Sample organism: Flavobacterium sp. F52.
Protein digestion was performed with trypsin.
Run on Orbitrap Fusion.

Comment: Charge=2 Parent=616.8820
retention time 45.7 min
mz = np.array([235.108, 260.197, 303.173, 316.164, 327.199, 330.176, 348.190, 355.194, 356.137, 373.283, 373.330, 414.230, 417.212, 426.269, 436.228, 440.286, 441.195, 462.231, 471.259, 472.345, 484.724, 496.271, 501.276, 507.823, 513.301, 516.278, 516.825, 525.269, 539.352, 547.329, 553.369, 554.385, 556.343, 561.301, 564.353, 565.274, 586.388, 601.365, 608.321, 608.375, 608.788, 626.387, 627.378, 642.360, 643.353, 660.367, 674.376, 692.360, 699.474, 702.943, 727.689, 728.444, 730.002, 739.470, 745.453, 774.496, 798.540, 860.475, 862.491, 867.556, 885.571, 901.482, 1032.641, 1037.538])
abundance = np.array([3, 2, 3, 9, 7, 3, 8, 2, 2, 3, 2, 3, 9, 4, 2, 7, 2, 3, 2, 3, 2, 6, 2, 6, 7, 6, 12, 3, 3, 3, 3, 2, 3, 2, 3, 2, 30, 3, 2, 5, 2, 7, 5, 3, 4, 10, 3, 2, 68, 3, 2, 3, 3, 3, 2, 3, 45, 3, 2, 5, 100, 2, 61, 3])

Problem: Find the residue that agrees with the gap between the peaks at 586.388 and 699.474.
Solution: The gap amounts to 113.086; the matching residue is leucine or isoleucine (L/I) at residue mass 113.084.

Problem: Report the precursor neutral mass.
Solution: Evaluating 2 × (m/z − 1.00728) gives 1231.749 Da.

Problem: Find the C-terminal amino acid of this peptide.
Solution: Lysine (K).

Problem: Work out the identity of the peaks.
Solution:
| m/z | ion |
|---|---|
| 260.20 | y(2) |
| 373.28 | y(3) |
| 472.35 | y(4) |
| 586.39 | y(5) |
| 699.47 | y(6) |
| 798.54 | y(7) |
| 885.57 | y(8) |
| 1032.64 | y(9) |
| 516.83 | y(9)^2 |
| 348.19 | b(3) |
| 860.48 | b(8) |
| 867.56 | y(8)-H2O |
| 507.82 | y(9)-H2O^2 |
| 564.35 | y(10)-H2O^2 |
| 330.18 | b(3)-H2O |
| 417.21 | b(4)-H2O |
| 516.28 | b(5)-H2O |
| 608.38 | p-NH3^2 |
| 235.11 | int(FS) |
| 327.20 | int(VIN) |
| 414.23 | int(SVIN) |
| 426.27 | int(VINV) |
| 440.29 | int(INVL) |

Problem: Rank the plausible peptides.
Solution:
  SLFSVINVLIK	very strong, 99%

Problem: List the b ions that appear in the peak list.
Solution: b3 and b8.

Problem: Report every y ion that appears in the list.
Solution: y2, y3, y4, y5, y6, y7, y8 and y9.

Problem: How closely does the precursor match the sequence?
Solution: The theoretical m/z is 616.8843, which gives an error of -3.7 ppm.

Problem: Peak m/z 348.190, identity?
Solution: m/z 348.190 represents b(3), namely the first 3 residues (SLF), charge 1+.